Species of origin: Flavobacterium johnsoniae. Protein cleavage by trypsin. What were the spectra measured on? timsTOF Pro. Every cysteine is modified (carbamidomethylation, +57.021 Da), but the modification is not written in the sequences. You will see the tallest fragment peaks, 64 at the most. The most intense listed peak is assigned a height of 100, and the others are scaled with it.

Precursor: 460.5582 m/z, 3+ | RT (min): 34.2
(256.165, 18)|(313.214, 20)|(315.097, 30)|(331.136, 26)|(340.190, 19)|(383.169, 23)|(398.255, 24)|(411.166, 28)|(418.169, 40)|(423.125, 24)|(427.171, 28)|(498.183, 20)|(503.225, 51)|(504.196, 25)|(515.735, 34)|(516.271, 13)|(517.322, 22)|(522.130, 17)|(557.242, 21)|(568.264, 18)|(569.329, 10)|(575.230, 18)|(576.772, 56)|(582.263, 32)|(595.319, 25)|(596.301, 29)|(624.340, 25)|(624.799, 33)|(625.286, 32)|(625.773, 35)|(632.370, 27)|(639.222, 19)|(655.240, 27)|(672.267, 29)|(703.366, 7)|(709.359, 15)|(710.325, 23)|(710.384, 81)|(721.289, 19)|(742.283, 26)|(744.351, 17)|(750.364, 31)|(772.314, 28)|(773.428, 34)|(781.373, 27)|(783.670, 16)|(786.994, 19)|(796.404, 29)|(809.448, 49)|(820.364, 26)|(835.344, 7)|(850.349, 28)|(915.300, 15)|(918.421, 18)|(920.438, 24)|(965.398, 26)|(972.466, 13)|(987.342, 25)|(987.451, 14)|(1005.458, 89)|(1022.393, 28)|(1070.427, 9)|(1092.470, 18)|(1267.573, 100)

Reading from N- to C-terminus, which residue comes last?
Residue: lysine (K).

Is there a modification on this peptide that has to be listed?
The answer is no.

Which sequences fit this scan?
INFSHADYEGVK
P(correct): 99%

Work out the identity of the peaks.
mz,ion
1005.458,y9+
576.772,y10++
625.286,y11-NH3++
582.263,b5-NH3+
781.373,y7+
595.319,y5+
710.325,y6+
568.264,y10-NH3++
918.421,y8+
987.451,y9-H2O+

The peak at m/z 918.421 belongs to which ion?
m/z 918.421 is labelled y8+, which refers to the last 8 residues (HADYEGVK), charge 1+.

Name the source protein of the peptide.
Pyruvate kinase (BKM63_06705, A0A1J7BV36), residues 36 to 47; number of other genes with the same peptide: 1.